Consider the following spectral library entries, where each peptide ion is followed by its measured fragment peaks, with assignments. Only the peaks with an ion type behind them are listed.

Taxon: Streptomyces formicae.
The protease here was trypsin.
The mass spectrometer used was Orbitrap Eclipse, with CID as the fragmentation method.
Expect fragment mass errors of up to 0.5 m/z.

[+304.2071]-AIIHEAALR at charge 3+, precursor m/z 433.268
175.12,49 y1
348.68,456 y6²⁺
359.28,71 y3
370.19,456 b4²⁺
376.22,34 b1
405.28,999 y7²⁺
427.27,98 precursor-H2O³⁺
430.25,59 y4
470.29,66 b6²⁺
489.34,240 b2
505.78,77 b7²⁺
559.32,510 y5
560.33,118 y5 isotope
602.41,604 b3
603.35,108 b3 isotope
696.41,137 y6
697.26,28 y6 isotope
Estimated probability: 0.99

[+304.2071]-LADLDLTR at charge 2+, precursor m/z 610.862
389.23,958 y3
418.30,171 b1
489.28,56 b2
601.93,141 precursor-H2O²⁺
604.37,854 b3
617.39,743 y5
618.29,86 y5 isotope
803.43,202 y7
832.50,999 b5
833.48,80 b5 isotope
945.55,124 b6
1046.56,120 b7
Estimated probability: 0.99

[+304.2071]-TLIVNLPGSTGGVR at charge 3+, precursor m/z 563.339
365.65,462 y8²⁺
388.22,49 y4
422.16,47 y9²⁺
423.24,299 b5²⁺
471.27,113 y5-H2O
519.31,183 b2
528.43,79 b7²⁺
632.43,63 b3
730.40,999 y8
845.52,222 b5
958.60,200 b6
Estimated probability: 0.99